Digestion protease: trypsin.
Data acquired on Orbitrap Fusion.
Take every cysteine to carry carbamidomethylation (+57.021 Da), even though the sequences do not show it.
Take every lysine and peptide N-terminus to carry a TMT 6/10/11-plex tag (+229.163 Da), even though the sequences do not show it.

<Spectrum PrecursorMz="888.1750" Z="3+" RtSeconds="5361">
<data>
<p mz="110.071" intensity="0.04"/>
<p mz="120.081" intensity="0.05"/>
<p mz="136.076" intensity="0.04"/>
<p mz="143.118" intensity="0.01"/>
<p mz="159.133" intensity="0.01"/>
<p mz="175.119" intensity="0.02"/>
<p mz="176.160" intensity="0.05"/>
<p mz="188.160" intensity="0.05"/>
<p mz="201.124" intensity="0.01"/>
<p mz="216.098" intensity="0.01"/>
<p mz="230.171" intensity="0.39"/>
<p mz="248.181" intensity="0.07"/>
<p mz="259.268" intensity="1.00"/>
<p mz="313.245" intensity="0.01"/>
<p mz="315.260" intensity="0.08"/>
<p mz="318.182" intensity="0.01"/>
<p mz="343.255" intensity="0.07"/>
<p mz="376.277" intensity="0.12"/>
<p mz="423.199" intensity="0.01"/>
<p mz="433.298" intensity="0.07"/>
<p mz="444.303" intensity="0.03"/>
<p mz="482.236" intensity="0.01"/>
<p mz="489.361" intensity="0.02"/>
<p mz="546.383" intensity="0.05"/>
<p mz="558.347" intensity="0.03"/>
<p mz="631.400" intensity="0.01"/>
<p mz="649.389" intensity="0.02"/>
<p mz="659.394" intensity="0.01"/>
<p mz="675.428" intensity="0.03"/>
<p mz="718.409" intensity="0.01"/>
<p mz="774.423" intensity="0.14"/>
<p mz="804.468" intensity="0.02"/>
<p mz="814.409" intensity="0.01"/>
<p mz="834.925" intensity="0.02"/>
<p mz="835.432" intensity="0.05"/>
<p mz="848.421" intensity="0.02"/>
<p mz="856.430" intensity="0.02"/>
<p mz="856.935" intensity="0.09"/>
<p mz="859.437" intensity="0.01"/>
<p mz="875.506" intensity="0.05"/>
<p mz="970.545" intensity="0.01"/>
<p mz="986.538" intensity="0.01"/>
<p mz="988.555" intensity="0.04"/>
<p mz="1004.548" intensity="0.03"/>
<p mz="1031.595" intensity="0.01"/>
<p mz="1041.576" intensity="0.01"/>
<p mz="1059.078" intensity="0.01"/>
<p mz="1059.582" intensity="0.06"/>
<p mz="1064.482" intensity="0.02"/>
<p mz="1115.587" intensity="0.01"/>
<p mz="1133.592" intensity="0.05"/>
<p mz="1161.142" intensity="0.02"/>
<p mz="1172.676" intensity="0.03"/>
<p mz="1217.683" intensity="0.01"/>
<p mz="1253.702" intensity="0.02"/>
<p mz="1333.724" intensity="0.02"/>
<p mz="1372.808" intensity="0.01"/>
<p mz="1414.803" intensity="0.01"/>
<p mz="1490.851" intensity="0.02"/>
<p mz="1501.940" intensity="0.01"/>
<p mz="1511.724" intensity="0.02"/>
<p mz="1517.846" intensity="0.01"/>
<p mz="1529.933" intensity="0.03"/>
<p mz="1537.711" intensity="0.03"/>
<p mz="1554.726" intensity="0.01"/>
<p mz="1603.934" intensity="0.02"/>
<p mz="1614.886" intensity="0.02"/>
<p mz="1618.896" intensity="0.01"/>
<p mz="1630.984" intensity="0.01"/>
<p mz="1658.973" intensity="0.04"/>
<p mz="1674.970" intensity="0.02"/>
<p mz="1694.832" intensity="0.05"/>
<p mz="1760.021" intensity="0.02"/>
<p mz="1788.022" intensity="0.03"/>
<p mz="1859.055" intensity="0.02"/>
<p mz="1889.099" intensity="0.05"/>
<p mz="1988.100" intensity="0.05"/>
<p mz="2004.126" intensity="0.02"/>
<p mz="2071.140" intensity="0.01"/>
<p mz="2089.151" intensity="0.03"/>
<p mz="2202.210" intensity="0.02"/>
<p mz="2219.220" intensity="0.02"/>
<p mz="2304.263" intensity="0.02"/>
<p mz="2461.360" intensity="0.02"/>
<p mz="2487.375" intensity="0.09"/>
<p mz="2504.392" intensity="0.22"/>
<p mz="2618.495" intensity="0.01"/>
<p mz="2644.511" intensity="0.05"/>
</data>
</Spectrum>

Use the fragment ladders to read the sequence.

The precursor has m/z 888.1750 and charge 3+, which gives a neutral mass of 2661.503 Da.

We read the y series from the C-terminus, starting from water plus a proton (19.018):
y1 376.277: +357.259 = K(+229.16)
y2 433.298: +57.021 = G
y3 546.383: +113.085 = L/I
y4 675.428: +129.045 = E
y5 804.468: +129.040 = E
y6 875.506: +71.038 = A
y7 1004.548: +129.042 = E
y8 1133.592: +129.044 = E
y9 1490.851: +357.259 = K(+229.16)
y10 1603.934: +113.083 = L/I
y11 1674.970: +71.036 = A
y13 1889.099: +214.129 = possibly L/I + T (order not shown)
y14 2004.126: +115.027 = D
y16 2219.220: +215.094 = possibly N + T, or Q + S (order not shown)
Subtract the last y ion from the whole peptide (MH+): 443.29 = possibly L/I + T, after taking off the terminal +229.16 (order not shown)

b series, reading in from the N-terminus, initial value a proton (1.007):
b1 343.255: +342.248 = L/I with the terminal +229.16
b2 444.303: +101.048 = T
b3 558.347: +114.044 = N
b4 659.394: +101.047 = T
b5 774.423: +115.029 = D
b7 988.555: +214.132 = possibly L/I + T (order not shown)
b8 1059.582: +71.027 = A
b9 1172.676: +113.094 = L/I
b10 1529.933: +357.257 = K(+229.16)
b11 1658.973: +129.040 = E
b12 1788.022: +129.049 = E
b13 1859.055: +71.033 = A
b14 1988.100: +129.045 = E

Reading, N- to C-terminus: LTNTD{214.132}ALKEEAEELGK (unresolved stretches are given as masses). Each L may be isoleucine.

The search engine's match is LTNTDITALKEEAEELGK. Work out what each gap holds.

214.132 Da is IT, whose residues add up to 214.132.
Total: 2661.505 Da calculated, 2661.503 Da from the precursor.

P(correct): 99%
Ions assigned:
230.171 intact tag
774.423 b5
376.277 y1
315.260 a1
433.298 y2
343.255 b1
1059.582 b8
546.383 y3
1133.592 y8
1889.099 y13
875.506 y6
1988.100 b14
1658.973 b11
988.555 b7
444.303 b2
1529.933 b10
1004.548 y7
1788.022 b12
1172.676 b9
675.428 y4
558.347 b3
2219.220 y16
2004.126 y14
1859.055 b13
1603.934 y10
1674.970 y11
804.468 y5
2202.210 y16-NH3
1490.851 y9
1760.021 a12
986.538 y7-H2O
659.394 b4
1059.078 b15++
1041.576 b8-H2O
1115.587 y8-H2O
970.545 b7-H2O
1630.984 a11
1501.940 a10
631.400 a4
1031.595 a8